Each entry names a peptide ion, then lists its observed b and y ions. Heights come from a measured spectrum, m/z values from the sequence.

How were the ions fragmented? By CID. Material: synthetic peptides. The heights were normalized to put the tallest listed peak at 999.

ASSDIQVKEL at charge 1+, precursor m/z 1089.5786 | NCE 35
```
m/z = 361.135 | RelativeIntensity = 20 | ion = b4
m/z = 389.239 | RelativeIntensity = 80 | ion = y3
m/z = 474.219 | RelativeIntensity = 50 | ion = b5
m/z = 488.308 | RelativeIntensity = 120 | ion = y4
m/z = 602.278 | RelativeIntensity = 110 | ion = b6
m/z = 616.366 | RelativeIntensity = 60 | ion = y5
m/z = 701.346 | RelativeIntensity = 539 | ion = b7
m/z = 729.451 | RelativeIntensity = 170 | ion = y6
m/z = 829.441 | RelativeIntensity = 110 | ion = b8
m/z = 844.477 | RelativeIntensity = 40 | ion = y7
m/z = 931.509 | RelativeIntensity = 70 | ion = y8
m/z = 958.484 | RelativeIntensity = 999 | ion = b9
m/z = 1018.542 | RelativeIntensity = 20 | ion = y9
```

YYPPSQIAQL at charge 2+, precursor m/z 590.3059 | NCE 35
```
m/z = 260.160 | RelativeIntensity = 115 | ion = y2
m/z = 327.134 | RelativeIntensity = 172 | ion = b2
m/z = 331.198 | RelativeIntensity = 207 | ion = y3
m/z = 424.187 | RelativeIntensity = 23 | ion = b3
m/z = 444.282 | RelativeIntensity = 402 | ion = y4
m/z = 521.239 | RelativeIntensity = 46 | ion = b4
m/z = 572.340 | RelativeIntensity = 999 | ion = y5
m/z = 608.271 | RelativeIntensity = 149 | ion = b5
m/z = 659.372 | RelativeIntensity = 34 | ion = y6
m/z = 736.330 | RelativeIntensity = 402 | ion = b6
m/z = 756.425 | RelativeIntensity = 46 | ion = y7
m/z = 849.414 | RelativeIntensity = 390 | ion = b7
m/z = 853.478 | RelativeIntensity = 218 | ion = y8
m/z = 920.451 | RelativeIntensity = 344 | ion = b8
m/z = 1048.510 | RelativeIntensity = 344 | ion = b9
```

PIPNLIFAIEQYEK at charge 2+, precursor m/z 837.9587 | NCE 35
```
m/z = 439.219 | RelativeIntensity = 20 | ion = y3
m/z = 535.324 | RelativeIntensity = 20 | ion = b5
m/z = 567.277 | RelativeIntensity = 30 | ion = y4
m/z = 648.408 | RelativeIntensity = 50 | ion = b6
m/z = 696.320 | RelativeIntensity = 60 | ion = y5
m/z = 732.890 | RelativeIntensity = 999 | ion = y12²⁺
m/z = 789.432 | RelativeIntensity = 30 | ion = y13²⁺
m/z = 795.476 | RelativeIntensity = 40 | ion = b7
m/z = 809.404 | RelativeIntensity = 100 | ion = y6
m/z = 866.513 | RelativeIntensity = 20 | ion = b8
m/z = 880.441 | RelativeIntensity = 90 | ion = y7
m/z = 979.598 | RelativeIntensity = 30 | ion = b9
m/z = 1027.510 | RelativeIntensity = 210 | ion = y8
m/z = 1108.640 | RelativeIntensity = 20 | ion = b10
m/z = 1140.594 | RelativeIntensity = 100 | ion = y9
m/z = 1236.699 | RelativeIntensity = 10 | ion = b11
m/z = 1253.678 | RelativeIntensity = 20 | ion = y10
m/z = 1464.773 | RelativeIntensity = 270 | ion = y12
```

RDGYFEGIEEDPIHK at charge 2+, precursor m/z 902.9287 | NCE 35
```
m/z = 272.135 | RelativeIntensity = 20 | ion = b2
m/z = 284.172 | RelativeIntensity = 40 | ion = y2
m/z = 494.309 | RelativeIntensity = 360 | ion = y4
m/z = 609.336 | RelativeIntensity = 50 | ion = y5
m/z = 639.289 | RelativeIntensity = 20 | ion = b5
m/z = 657.322 | RelativeIntensity = 10 | ion = y11²⁺
m/z = 704.804 | RelativeIntensity = 10 | ion = b12²⁺
m/z = 738.378 | RelativeIntensity = 30 | ion = y6
m/z = 761.346 | RelativeIntensity = 10 | ion = b13²⁺
m/z = 768.331 | RelativeIntensity = 110 | ion = b6
m/z = 825.353 | RelativeIntensity = 10 | ion = b7
m/z = 829.876 | RelativeIntensity = 160 | ion = b14²⁺
m/z = 867.421 | RelativeIntensity = 50 | ion = y7
m/z = 938.437 | RelativeIntensity = 50 | ion = b8
m/z = 1037.526 | RelativeIntensity = 70 | ion = y9
m/z = 1067.479 | RelativeIntensity = 70 | ion = b9
m/z = 1196.522 | RelativeIntensity = 130 | ion = b10
m/z = 1311.549 | RelativeIntensity = 999 | ion = b11
m/z = 1313.637 | RelativeIntensity = 30 | ion = y11
m/z = 1521.686 | RelativeIntensity = 280 | ion = b13
m/z = 1533.722 | RelativeIntensity = 40 | ion = y13
m/z = 1658.745 | RelativeIntensity = 20 | ion = b14
```

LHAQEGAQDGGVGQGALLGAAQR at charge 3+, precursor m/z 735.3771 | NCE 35
```
m/z = 303.178 | RelativeIntensity = 50 | ion = y2
m/z = 374.215 | RelativeIntensity = 130 | ion = y3
m/z = 445.252 | RelativeIntensity = 200 | ion = y4
m/z = 450.246 | RelativeIntensity = 20 | ion = b4
m/z = 492.783 | RelativeIntensity = 20 | ion = y10²⁺
m/z = 502.273 | RelativeIntensity = 909 | ion = y5
m/z = 504.231 | RelativeIntensity = 40 | ion = b10²⁺
m/z = 521.294 | RelativeIntensity = 80 | ion = y11²⁺
m/z = 532.741 | RelativeIntensity = 40 | ion = b11²⁺
m/z = 570.828 | RelativeIntensity = 20 | ion = y12²⁺
m/z = 579.289 | RelativeIntensity = 30 | ion = b5
m/z = 582.276 | RelativeIntensity = 90 | ion = b12²⁺
m/z = 599.339 | RelativeIntensity = 20 | ion = y13²⁺
m/z = 610.786 | RelativeIntensity = 30 | ion = b13²⁺
m/z = 615.357 | RelativeIntensity = 370 | ion = y6
m/z = 627.849 | RelativeIntensity = 50 | ion = y14²⁺
m/z = 636.310 | RelativeIntensity = 20 | ion = b6
m/z = 674.816 | RelativeIntensity = 170 | ion = b14²⁺
m/z = 685.363 | RelativeIntensity = 50 | ion = y15²⁺
m/z = 703.326 | RelativeIntensity = 100 | ion = b15²⁺
m/z = 707.347 | RelativeIntensity = 40 | ion = b7
m/z = 728.441 | RelativeIntensity = 190 | ion = y7
m/z = 784.911 | RelativeIntensity = 10 | ion = y17²⁺
m/z = 795.387 | RelativeIntensity = 490 | ion = b17²⁺
m/z = 799.478 | RelativeIntensity = 80 | ion = y8
m/z = 813.421 | RelativeIntensity = 30 | ion = y18²⁺
m/z = 835.406 | RelativeIntensity = 70 | ion = b8
m/z = 851.929 | RelativeIntensity = 999 | ion = b18²⁺
m/z = 856.500 | RelativeIntensity = 240 | ion = y9
m/z = 877.943 | RelativeIntensity = 20 | ion = y19²⁺
m/z = 880.440 | RelativeIntensity = 270 | ion = b19²⁺
m/z = 915.958 | RelativeIntensity = 250 | ion = b20²⁺
m/z = 941.972 | RelativeIntensity = 30 | ion = y20²⁺
m/z = 950.433 | RelativeIntensity = 40 | ion = b9
m/z = 951.477 | RelativeIntensity = 160 | ion = b21²⁺
m/z = 977.490 | RelativeIntensity = 20 | ion = y21²⁺
m/z = 984.559 | RelativeIntensity = 50 | ion = y10
m/z = 1007.454 | RelativeIntensity = 40 | ion = b10
m/z = 1015.506 | RelativeIntensity = 110 | ion = b22²⁺
m/z = 1041.580 | RelativeIntensity = 130 | ion = y11
m/z = 1064.476 | RelativeIntensity = 30 | ion = b11
m/z = 1163.544 | RelativeIntensity = 60 | ion = b12
m/z = 1220.565 | RelativeIntensity = 20 | ion = b13
```

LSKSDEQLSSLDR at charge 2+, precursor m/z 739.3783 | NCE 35
```
m/z = 290.146 | RelativeIntensity = 30 | ion = y2
m/z = 329.218 | RelativeIntensity = 60 | ion = b3
m/z = 403.230 | RelativeIntensity = 40 | ion = y3
m/z = 416.250 | RelativeIntensity = 90 | ion = b4
m/z = 490.262 | RelativeIntensity = 210 | ion = y4
m/z = 531.277 | RelativeIntensity = 170 | ion = b5
m/z = 531.757 | RelativeIntensity = 40 | ion = y9²⁺
m/z = 538.267 | RelativeIntensity = 10 | ion = b10²⁺
m/z = 577.294 | RelativeIntensity = 470 | ion = y5
m/z = 639.320 | RelativeIntensity = 999 | ion = y11²⁺
m/z = 660.320 | RelativeIntensity = 160 | ion = b6
m/z = 682.836 | RelativeIntensity = 450 | ion = y12²⁺
m/z = 690.378 | RelativeIntensity = 290 | ion = y6
m/z = 788.378 | RelativeIntensity = 80 | ion = b7
m/z = 818.437 | RelativeIntensity = 360 | ion = y7
m/z = 901.463 | RelativeIntensity = 150 | ion = b8
m/z = 947.479 | RelativeIntensity = 370 | ion = y8
m/z = 988.495 | RelativeIntensity = 90 | ion = b9
m/z = 1062.506 | RelativeIntensity = 330 | ion = y9
m/z = 1075.527 | RelativeIntensity = 20 | ion = b10
m/z = 1149.538 | RelativeIntensity = 799 | ion = y10
m/z = 1188.611 | RelativeIntensity = 30 | ion = b11
m/z = 1277.633 | RelativeIntensity = 30 | ion = y11
m/z = 1303.638 | RelativeIntensity = 190 | ion = b12
```

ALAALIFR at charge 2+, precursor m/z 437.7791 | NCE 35
```
m/z = 175.119 | RelativeIntensity = 150 | ion = y1
m/z = 185.128 | RelativeIntensity = 360 | ion = b2
m/z = 256.166 | RelativeIntensity = 220 | ion = b3
m/z = 322.187 | RelativeIntensity = 260 | ion = y2
m/z = 327.203 | RelativeIntensity = 360 | ion = b4
m/z = 345.719 | RelativeIntensity = 70 | ion = y6²⁺
m/z = 402.261 | RelativeIntensity = 40 | ion = y7²⁺
m/z = 548.355 | RelativeIntensity = 400 | ion = y4
m/z = 553.371 | RelativeIntensity = 190 | ion = b6
m/z = 619.393 | RelativeIntensity = 290 | ion = y5
m/z = 690.430 | RelativeIntensity = 999 | ion = y6
m/z = 700.439 | RelativeIntensity = 50 | ion = b7
```

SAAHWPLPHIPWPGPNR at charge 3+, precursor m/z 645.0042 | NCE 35
```
m/z = 367.172 | RelativeIntensity = 30 | ion = b4
m/z = 412.214 | RelativeIntensity = 80 | ion = y7²⁺
m/z = 430.724 | RelativeIntensity = 20 | ion = b8²⁺
m/z = 443.236 | RelativeIntensity = 10 | ion = y4
m/z = 468.756 | RelativeIntensity = 50 | ion = y8²⁺
m/z = 499.254 | RelativeIntensity = 509 | ion = b9²⁺
m/z = 540.289 | RelativeIntensity = 210 | ion = y5
m/z = 553.252 | RelativeIntensity = 110 | ion = b5
m/z = 555.796 | RelativeIntensity = 519 | ion = b10²⁺
m/z = 585.812 | RelativeIntensity = 40 | ion = y10²⁺
m/z = 604.322 | RelativeIntensity = 20 | ion = b11²⁺
m/z = 690.880 | RelativeIntensity = 80 | ion = y12²⁺
m/z = 697.362 | RelativeIntensity = 90 | ion = b12²⁺
m/z = 726.368 | RelativeIntensity = 30 | ion = y6
m/z = 745.888 | RelativeIntensity = 20 | ion = b13²⁺
m/z = 763.389 | RelativeIntensity = 80 | ion = b7
m/z = 783.920 | RelativeIntensity = 150 | ion = y13²⁺
m/z = 823.421 | RelativeIntensity = 999 | ion = y7
m/z = 852.450 | RelativeIntensity = 20 | ion = y14²⁺
m/z = 860.441 | RelativeIntensity = 20 | ion = b8
m/z = 887.968 | RelativeIntensity = 10 | ion = y15²⁺
m/z = 936.505 | RelativeIntensity = 40 | ion = y8
m/z = 997.500 | RelativeIntensity = 50 | ion = b9
m/z = 1110.584 | RelativeIntensity = 110 | ion = b10
```

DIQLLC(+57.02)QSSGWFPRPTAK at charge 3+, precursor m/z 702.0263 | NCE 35
```
m/z = 229.118 | RelativeIntensity = 40 | ion = b2
m/z = 335.206 | RelativeIntensity = 30 | ion = y6²⁺
m/z = 357.177 | RelativeIntensity = 110 | ion = b3
m/z = 408.740 | RelativeIntensity = 100 | ion = y7²⁺
m/z = 416.250 | RelativeIntensity = 10 | ion = y4
m/z = 470.261 | RelativeIntensity = 160 | ion = b4
m/z = 501.780 | RelativeIntensity = 30 | ion = y8²⁺
m/z = 530.290 | RelativeIntensity = 80 | ion = y9²⁺
m/z = 572.352 | RelativeIntensity = 20 | ion = y5
m/z = 573.806 | RelativeIntensity = 70 | ion = y10²⁺
m/z = 583.345 | RelativeIntensity = 190 | ion = b5
m/z = 617.322 | RelativeIntensity = 150 | ion = y11²⁺
m/z = 669.404 | RelativeIntensity = 20 | ion = y6
m/z = 681.352 | RelativeIntensity = 240 | ion = y12²⁺
m/z = 743.376 | RelativeIntensity = 60 | ion = b6
m/z = 761.367 | RelativeIntensity = 999 | ion = y13²⁺
m/z = 816.473 | RelativeIntensity = 10 | ion = y7
m/z = 817.909 | RelativeIntensity = 659 | ion = y14²⁺
m/z = 844.914 | RelativeIntensity = 20 | ion = b14²⁺
m/z = 871.434 | RelativeIntensity = 30 | ion = b7
m/z = 874.451 | RelativeIntensity = 629 | ion = y15²⁺
m/z = 893.441 | RelativeIntensity = 10 | ion = b15²⁺
m/z = 938.480 | RelativeIntensity = 470 | ion = y16²⁺
m/z = 958.466 | RelativeIntensity = 20 | ion = b8
m/z = 979.483 | RelativeIntensity = 20 | ion = b17²⁺
m/z = 1045.498 | RelativeIntensity = 10 | ion = b9
m/z = 1288.599 | RelativeIntensity = 30 | ion = b11
```

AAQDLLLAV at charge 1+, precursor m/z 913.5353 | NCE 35
```
m/z = 499.251 | RelativeIntensity = 30 | ion = b5
m/z = 612.335 | RelativeIntensity = 180 | ion = b6
m/z = 725.419 | RelativeIntensity = 470 | ion = b7
m/z = 796.456 | RelativeIntensity = 999 | ion = b8
```